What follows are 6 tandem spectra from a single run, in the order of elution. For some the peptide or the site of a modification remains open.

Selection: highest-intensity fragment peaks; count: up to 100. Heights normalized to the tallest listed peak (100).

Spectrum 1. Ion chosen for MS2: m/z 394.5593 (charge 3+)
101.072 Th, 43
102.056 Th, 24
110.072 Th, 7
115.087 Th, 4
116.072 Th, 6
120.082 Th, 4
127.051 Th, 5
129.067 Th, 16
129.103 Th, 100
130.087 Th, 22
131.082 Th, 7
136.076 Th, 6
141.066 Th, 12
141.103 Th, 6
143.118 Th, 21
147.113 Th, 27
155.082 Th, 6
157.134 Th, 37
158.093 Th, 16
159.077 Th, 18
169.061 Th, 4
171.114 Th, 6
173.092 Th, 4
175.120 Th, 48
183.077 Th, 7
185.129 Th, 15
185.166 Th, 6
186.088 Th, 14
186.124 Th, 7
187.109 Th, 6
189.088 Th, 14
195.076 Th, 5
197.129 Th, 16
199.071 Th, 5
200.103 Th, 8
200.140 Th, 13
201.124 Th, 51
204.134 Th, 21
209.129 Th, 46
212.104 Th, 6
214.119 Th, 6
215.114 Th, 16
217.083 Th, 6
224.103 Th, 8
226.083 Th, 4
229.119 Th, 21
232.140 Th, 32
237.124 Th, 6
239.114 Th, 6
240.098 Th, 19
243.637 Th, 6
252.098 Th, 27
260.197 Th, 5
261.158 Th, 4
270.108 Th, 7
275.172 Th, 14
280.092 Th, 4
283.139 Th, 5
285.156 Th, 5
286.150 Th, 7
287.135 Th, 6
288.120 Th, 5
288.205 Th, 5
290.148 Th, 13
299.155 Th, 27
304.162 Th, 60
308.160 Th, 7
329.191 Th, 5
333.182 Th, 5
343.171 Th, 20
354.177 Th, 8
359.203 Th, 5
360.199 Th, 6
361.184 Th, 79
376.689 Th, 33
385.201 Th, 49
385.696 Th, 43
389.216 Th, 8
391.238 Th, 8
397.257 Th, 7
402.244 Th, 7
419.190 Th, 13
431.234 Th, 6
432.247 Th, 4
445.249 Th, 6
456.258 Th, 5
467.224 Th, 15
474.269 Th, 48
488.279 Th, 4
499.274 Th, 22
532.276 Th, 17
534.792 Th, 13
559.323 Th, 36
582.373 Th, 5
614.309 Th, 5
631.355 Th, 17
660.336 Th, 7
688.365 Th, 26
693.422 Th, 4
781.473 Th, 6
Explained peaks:
* 101.072 = imm. Q
* 102.056 = imm. E
* 110.072 = imm. H
* 129.103 = y1-H2O
* 130.087 = y1-NH3
* 147.113 = y1
* 157.134 = a2
* 185.129 = b2
* 260.197 = y2
* 391.238 = y6++
* 397.257 = y3
* 499.274 = y8++
* 534.792 = y9++
* 582.373 = y4
* 781.473 = y6
Top candidate: IASEAQK[+57.0215]HLK (speculative, 30%) / IASEAQKH[+57.0215]LK (speculative, 10%)

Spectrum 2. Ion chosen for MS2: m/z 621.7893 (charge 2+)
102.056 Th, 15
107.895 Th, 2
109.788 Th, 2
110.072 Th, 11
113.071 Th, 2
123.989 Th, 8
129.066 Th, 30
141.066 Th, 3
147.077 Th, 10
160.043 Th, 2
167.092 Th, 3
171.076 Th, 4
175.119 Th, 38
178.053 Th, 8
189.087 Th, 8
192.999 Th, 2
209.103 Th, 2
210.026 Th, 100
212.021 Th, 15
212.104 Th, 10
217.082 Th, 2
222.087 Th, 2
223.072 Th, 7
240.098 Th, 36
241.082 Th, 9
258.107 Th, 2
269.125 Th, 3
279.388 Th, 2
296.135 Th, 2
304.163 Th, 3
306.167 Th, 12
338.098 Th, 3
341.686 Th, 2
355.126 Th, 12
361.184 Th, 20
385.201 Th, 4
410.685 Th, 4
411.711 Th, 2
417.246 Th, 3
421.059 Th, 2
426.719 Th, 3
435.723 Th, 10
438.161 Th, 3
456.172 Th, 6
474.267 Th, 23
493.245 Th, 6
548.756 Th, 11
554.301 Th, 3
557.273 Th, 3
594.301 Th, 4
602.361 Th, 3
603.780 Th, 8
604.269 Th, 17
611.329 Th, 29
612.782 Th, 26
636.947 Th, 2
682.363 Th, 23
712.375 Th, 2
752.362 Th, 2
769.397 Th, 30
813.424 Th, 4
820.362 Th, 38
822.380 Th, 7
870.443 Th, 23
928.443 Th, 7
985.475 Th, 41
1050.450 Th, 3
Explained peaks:
* 102.056 = a1
* 110.072 = imm. H
* 171.076 = internal TS-H2O
* 175.119 = y1
* 189.087 = internal TS
* 209.103 = internal AH
* 217.082 = internal DT
* 240.098 = b2-H2O
* 241.082 = b2-NH3
* 258.107 = b2
* 296.135 = internal SAH
* 341.686 = y5++
* 355.126 = b3-H2O
* 361.184 = y2
* 385.201 = y6++
* 426.719 = y7-H2O++
* 435.723 = y7++
* 456.172 = b4-H2O
* 474.267 = y3
* 493.245 = y8++
* 548.756 = y9-NH3++
* 557.273 = y9++
* 594.301 = y4-NH3
* 611.329 = y4
* 612.782 = parent-H2O++
* 682.363 = y5
* 752.362 = y6-NH3
* 769.397 = y6
* 870.443 = y7
* 985.475 = y8
* 1050.450 = b9-H2O
Top candidate: EQDTSAHLE[+57.0215]R (tentative, 60%) / EQDTSAH[+57.0215]LER (speculative, 15%)

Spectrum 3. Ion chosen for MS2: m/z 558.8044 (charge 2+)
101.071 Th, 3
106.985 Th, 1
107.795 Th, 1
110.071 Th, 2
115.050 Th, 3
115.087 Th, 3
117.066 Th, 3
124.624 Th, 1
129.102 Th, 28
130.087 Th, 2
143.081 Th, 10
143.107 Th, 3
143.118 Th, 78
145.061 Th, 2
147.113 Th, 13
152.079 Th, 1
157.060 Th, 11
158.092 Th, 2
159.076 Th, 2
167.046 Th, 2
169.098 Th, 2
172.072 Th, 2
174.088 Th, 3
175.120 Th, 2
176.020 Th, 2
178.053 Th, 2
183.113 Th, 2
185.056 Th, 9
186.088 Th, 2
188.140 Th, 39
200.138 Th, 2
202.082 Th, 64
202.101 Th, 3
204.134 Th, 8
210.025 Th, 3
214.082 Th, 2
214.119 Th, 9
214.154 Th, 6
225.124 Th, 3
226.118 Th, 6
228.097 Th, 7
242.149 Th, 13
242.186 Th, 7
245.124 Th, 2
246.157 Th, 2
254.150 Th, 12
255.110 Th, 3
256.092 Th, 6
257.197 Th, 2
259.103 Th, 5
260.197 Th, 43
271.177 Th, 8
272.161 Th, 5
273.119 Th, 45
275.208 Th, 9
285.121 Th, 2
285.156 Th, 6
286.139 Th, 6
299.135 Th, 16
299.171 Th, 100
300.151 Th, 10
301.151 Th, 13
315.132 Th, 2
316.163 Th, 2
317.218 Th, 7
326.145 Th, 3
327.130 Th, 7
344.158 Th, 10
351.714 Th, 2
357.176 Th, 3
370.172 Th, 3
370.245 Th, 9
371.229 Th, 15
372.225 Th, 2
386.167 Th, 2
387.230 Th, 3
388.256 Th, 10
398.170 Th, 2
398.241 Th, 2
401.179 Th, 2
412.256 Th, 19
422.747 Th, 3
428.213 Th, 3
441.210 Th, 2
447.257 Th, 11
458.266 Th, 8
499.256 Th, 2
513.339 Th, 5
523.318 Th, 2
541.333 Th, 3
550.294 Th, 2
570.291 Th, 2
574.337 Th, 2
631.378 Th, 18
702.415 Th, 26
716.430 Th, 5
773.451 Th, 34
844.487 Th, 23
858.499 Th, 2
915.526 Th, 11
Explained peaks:
* 129.102 = y1-H2O
* 130.087 = y1-NH3
* 147.113 = y1
* 174.088 = a2
* 185.056 = b2-NH3
* 202.082 = b2
* 214.119 = internal AAA
* 245.124 = a3
* 255.110 = b3-H2O
* 256.092 = b3-NH3
* 257.197 = y2-H2O
* 273.119 = b3
* 275.208 = y2
* 285.156 = internal AAAA
* 316.163 = a4
* 326.145 = b4-H2O
* 327.130 = b4-NH3
* 344.158 = b4
* 351.714 = y6++
* 357.176 = internal ALD[+57.0215]
* 387.230 = y7++
* 398.170 = b5-NH3
* 422.747 = y8++
* 428.213 = internal AALD[+57.0215]
* 447.257 = y3
* 458.266 = y9++
* 550.294 = parent-NH3++
* 631.378 = y5
* 702.415 = y6
* 773.451 = y7
* 844.487 = y8
* 915.526 = y9
Top candidate: SNAAAAALD[+57.0215]KK (fair, 75%)

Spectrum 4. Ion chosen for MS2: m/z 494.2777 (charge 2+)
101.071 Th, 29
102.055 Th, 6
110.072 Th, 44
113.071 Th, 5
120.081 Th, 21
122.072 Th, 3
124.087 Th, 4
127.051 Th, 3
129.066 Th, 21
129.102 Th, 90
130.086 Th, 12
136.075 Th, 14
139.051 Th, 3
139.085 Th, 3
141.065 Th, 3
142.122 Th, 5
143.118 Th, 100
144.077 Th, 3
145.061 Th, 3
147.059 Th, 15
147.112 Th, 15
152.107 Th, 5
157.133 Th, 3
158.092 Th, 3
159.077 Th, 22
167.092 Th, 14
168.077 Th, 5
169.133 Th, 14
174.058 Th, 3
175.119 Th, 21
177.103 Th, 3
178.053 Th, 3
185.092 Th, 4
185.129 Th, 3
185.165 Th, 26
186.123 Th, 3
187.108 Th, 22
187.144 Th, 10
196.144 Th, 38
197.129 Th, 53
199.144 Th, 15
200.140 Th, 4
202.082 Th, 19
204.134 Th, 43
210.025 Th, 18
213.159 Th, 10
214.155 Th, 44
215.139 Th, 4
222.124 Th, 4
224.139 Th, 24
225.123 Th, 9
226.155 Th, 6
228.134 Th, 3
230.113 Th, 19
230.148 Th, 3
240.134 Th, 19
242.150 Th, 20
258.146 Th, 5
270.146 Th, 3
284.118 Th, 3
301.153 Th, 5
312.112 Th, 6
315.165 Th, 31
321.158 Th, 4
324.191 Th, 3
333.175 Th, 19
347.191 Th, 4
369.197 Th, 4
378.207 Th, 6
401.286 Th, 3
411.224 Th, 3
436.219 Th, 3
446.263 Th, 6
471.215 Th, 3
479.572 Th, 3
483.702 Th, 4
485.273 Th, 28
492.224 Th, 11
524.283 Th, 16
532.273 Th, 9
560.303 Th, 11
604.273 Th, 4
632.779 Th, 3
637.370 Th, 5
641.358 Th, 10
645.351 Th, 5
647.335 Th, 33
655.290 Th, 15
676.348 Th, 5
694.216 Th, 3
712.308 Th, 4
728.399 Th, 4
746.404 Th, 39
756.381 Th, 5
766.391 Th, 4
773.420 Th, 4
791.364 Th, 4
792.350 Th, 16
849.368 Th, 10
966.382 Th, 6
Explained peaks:
* 101.071 = a1
* 129.102 = y1-H2O
* 130.086 = y1-NH3
* 147.112 = y1
* 214.155 = a2
* 224.139 = b2-H2O
* 225.123 = b2-NH3
* 242.150 = b2
* 301.153 = internal VSN
* 315.165 = y2-H2O
* 324.191 = b3-NH3
* 333.175 = y2
* 411.224 = b4-NH3
* 446.263 = y3
* 485.273 = parent-H2O++
* 524.283 = b5-H2O
* 560.303 = y4
* 637.370 = b6-H2O
* 647.335 = y5
* 728.399 = y6-H2O
* 746.404 = y6
Top candidate: QIVSNLE[+57.0215]K (tentative, 60%) / QLVSNLE[+57.0215]K (speculative, 10%)

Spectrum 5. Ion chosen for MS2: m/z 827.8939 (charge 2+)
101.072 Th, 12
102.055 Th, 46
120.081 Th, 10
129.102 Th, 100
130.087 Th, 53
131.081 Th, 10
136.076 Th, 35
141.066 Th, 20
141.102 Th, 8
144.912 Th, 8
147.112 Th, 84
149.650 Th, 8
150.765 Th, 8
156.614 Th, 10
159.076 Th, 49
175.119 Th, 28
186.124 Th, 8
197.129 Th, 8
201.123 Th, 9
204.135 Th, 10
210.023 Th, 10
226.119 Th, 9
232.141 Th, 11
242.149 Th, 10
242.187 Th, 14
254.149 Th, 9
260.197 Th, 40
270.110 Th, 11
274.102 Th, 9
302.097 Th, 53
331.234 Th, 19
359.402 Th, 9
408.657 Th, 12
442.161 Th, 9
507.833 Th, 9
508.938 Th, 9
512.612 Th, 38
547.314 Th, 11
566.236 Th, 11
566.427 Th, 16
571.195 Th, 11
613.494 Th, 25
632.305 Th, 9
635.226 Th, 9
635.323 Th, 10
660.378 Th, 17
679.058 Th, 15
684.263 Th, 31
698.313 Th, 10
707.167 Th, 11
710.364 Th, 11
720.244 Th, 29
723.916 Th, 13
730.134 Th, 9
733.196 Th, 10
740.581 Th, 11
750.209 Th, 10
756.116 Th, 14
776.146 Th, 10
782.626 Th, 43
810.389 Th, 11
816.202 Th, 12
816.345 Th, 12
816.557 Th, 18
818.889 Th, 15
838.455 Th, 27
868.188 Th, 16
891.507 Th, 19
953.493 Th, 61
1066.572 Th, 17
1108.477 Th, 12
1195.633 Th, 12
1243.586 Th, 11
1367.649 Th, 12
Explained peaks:
* 102.055 = imm. E
* 129.102 = y1-H2O
* 130.087 = y1-NH3
* 131.081 = a2
* 136.076 = imm. Y
* 141.066 = b2-H2O
* 147.112 = y1
* 159.076 = b2
* 242.187 = y2-H2O
* 260.197 = y2
* 270.110 = b3-H2O
* 331.234 = y3
* 442.161 = b4-H2O
* 547.314 = y5
* 571.195 = b5-H2O
* 698.313 = b12++
* 710.364 = y6
* 818.889 = parent-H2O++
* 838.455 = y7
* 953.493 = y8
* 1066.572 = y9
* 1108.477 = b9
* 1195.633 = y10
* 1367.649 = y11
Top candidate: GTED[+57.0215]ELDKYSEALK (fair, 70%)

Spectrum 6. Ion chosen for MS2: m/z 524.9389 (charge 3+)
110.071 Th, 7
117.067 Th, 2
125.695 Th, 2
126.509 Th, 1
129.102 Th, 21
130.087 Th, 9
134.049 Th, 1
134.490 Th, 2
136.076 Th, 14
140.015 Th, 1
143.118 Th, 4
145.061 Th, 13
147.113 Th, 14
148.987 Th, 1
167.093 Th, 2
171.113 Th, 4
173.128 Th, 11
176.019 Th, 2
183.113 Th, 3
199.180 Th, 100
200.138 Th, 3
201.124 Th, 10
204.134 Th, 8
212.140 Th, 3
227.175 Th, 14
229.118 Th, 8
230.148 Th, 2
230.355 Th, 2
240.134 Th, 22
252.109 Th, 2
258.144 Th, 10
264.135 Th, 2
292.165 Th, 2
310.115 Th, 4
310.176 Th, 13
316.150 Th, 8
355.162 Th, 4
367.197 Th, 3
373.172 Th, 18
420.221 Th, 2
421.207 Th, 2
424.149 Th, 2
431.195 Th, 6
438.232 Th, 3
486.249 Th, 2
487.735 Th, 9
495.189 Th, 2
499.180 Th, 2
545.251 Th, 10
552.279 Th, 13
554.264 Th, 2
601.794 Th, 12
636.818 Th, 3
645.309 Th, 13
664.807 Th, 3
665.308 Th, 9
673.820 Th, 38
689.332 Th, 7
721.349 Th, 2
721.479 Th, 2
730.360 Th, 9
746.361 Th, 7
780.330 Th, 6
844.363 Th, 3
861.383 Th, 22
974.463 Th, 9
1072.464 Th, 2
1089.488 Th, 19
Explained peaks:
* 110.071 = imm. H
* 117.067 = internal GS-CO
* 129.102 = y1-H2O
* 130.087 = y1-NH3
* 136.076 = imm. Y
* 143.118 = internal LG-CO
* 145.061 = internal GS
* 147.113 = y1
* 171.113 = internal LG
* 173.128 = internal SL-CO
* 183.113 = internal SL-H2O
* 199.180 = a2
* 201.124 = internal SL
* 227.175 = b2
* 229.118 = internal LD
* 240.134 = internal LGS-H2O
* 252.109 = internal HN
* 258.144 = internal LGS
* 292.165 = y2-H2O
* 310.115 = internal D[+57.0215]H
* 310.176 = y2
* 316.150 = internal SLD
* 373.172 = internal GSLD
* 420.221 = y3-H2O
* 421.207 = y3-NH3
* 431.195 = y6++
* 438.232 = y3
* 487.735 = y7++
* 545.251 = y8++
* 552.279 = y4
* 601.794 = y9++
* 645.309 = y10++
* 664.807 = y11-H2O++
* 665.308 = y11-NH3++
* 673.820 = y11++
* 689.332 = y5
* 721.349 = y12-H2O++
* 730.360 = y12++
* 844.363 = y6-NH3
* 861.383 = y6
* 974.463 = y7
* 1072.464 = y8-NH3
* 1089.488 = y8
Top candidate: LLGSLDID[+57.0215]HNQYK (tentative, 40%) / LLGSLDIDH[+57.0215]NQYK (speculative, 35%)

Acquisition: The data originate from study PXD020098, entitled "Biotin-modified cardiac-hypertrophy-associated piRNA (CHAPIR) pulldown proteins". The sample under study is from Mus musculus. Recorded for this sample: material: cardiomyocytes; treatment: biotinylated CHAPIR piRNA pull-down; time: 48 h after transfection; extract: streptavidin bead pull-down, whole gel lane. Proteolysis: trypsin. Instrument used: Q Exactive.